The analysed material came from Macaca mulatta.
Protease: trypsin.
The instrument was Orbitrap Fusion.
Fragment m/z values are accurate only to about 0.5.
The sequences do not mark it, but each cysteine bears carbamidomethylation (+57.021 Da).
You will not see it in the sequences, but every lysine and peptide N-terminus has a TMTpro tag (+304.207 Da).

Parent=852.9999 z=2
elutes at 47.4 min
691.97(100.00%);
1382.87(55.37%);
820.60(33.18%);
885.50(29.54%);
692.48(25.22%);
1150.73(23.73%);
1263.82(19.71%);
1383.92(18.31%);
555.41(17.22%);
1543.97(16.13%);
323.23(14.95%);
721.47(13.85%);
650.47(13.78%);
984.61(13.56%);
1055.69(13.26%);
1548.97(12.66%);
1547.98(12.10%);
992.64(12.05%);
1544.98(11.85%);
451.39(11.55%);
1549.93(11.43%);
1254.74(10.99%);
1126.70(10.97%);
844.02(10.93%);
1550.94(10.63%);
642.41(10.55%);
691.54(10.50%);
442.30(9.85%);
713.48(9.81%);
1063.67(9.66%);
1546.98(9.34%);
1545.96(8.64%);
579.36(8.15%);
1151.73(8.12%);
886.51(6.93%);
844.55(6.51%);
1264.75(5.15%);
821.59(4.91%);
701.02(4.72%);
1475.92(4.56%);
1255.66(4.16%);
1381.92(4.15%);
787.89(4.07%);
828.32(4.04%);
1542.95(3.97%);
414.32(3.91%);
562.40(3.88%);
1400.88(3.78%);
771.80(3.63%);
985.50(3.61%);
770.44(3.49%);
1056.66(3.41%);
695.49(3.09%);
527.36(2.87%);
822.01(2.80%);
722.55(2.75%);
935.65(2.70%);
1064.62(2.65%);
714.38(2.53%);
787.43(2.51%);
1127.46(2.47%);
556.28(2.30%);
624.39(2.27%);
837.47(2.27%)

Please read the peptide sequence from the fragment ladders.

The precursor ion at m/z 852.9999 carries charge 2+, so its neutral mass is 1703.985 Da.

Beginning at water plus a proton (19.018), read the y ions from the C-terminus:
y1 451.39: +432.37 = K(+304.21)
y2 579.36: +127.97 = Q
y3 650.47: +71.11 = A
y4 721.47: +71.00 = A
y5 820.60: +99.13 = V
y6 935.65: +115.05 = D
y7 992.64: +56.99 = G
y8 1063.67: +71.03 = A
y9 1150.73: +87.06 = S
y10 1263.82: +113.09 = L/I
The whole peptide (MH+) lies 441.17 above the last y ion, matching H with the terminal +304.21

We read the b series from the N-terminus, starting from a proton (1.007):
b1 442.30: +441.29 = H with the terminal +304.21
b2 555.41: +113.11 = L/I
b3 642.41: +87.00 = S
b4 713.48: +71.07 = A
b5 770.44: +56.96 = G
b6 885.50: +115.06 = D
b7 984.61: +99.11 = V
b8 1055.69: +71.08 = A
b9 1126.70: +71.01 = A
b10 1254.74: +128.04 = Q
Whole peptide (MH+, less water) minus the last b ion: 432.24 = K(+304.21)

Assigned peptide HLSAGDVAAQK, theoretical mass 1703.982 Da. These steps cannot tell L from I.

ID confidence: 0.99
Marked peaks: a1+ = 414.32, b1+ = 442.30, y1+ = 451.39, a2+ = 527.36, b2+ = 555.41, b2+ isotope = 556.28, y2-NH3+ = 562.40, y2+ = 579.36, b3-H2O+ = 624.39, b3+ = 642.41, y3+ = 650.47, b4-H2O+ = 695.49, b4+ = 713.48, b4+ isotope = 714.38, y4+ = 721.47, y4+ isotope = 722.55, b5+ = 770.44, y5+ = 820.60, y5+ isotope = 821.59, precursor-H2O++ = 844.02, b6+ = 885.50, b6+ isotope = 886.51, y6+ = 935.65, b7+ = 984.61, b7+ isotope = 985.50, y7+ = 992.64, b8+ = 1055.69, b8+ isotope = 1056.66, y8+ = 1063.67, y8+ isotope = 1064.62, b9+ = 1126.70, y9+ = 1150.73, y9+ isotope = 1151.73, b10+ = 1254.74, b10+ isotope = 1255.66, y10+ = 1263.82, y10+ isotope = 1264.75